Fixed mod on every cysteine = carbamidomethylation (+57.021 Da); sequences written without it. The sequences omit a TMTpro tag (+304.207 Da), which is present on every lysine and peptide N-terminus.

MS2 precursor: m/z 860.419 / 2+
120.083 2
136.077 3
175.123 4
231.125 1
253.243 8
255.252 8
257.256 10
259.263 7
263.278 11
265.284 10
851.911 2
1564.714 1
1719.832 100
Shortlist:
1) NAVEECVYEFR | tentative
Fragment annotation:
m/z 851.911: precursor-NH3++
m/z 1719.832: precursor+
m/z 120.083: imm F
m/z 136.077: imm Y

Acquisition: This sample is of Cricetulus griseus origin. Conditions of this sample: run type: fraction series; strain: CHO-K1 GS; material: cells; extract: tryptic peptides, high pH reversed-phase fraction; fraction: fraction 1. Cleaved with trypsin. Measured on timsTOF Pro.